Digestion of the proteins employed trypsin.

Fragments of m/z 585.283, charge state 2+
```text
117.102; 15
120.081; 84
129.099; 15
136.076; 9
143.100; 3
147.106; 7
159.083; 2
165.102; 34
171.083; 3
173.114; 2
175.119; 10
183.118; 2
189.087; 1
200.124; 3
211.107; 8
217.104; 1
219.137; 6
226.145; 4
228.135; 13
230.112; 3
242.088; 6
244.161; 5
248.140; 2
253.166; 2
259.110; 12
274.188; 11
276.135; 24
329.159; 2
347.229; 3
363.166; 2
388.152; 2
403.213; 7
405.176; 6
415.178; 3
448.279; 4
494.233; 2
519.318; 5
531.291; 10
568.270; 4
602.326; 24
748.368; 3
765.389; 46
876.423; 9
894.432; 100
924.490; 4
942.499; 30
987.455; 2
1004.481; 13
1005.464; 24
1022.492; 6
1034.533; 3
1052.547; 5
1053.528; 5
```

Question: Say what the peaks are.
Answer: 894.432 is y7 | 120.081 is imm(F) | 765.389 is y6 | 276.135 is b2 | 602.326 is y5 | 1005.464 is y8-NH3 | 1004.481 is y8-H2O | 259.110 is b2-NH3 | 274.188 is y2 | 531.291 is y4 | 175.119 is y1 | 136.076 is imm(Y) | 876.423 is y7-H2O | 405.176 is b3 | 1022.492 is y8 | 748.368 is y6-NH3 | 248.140 is a2 | 388.152 is b3-NH3 | 363.166 is int(YAQ)

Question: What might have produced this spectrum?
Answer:
  FQEYAQEVR: secure

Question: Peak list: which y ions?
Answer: y1, y2, y4, y5, y6, y7 and y8.

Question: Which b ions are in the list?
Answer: b2 and b3.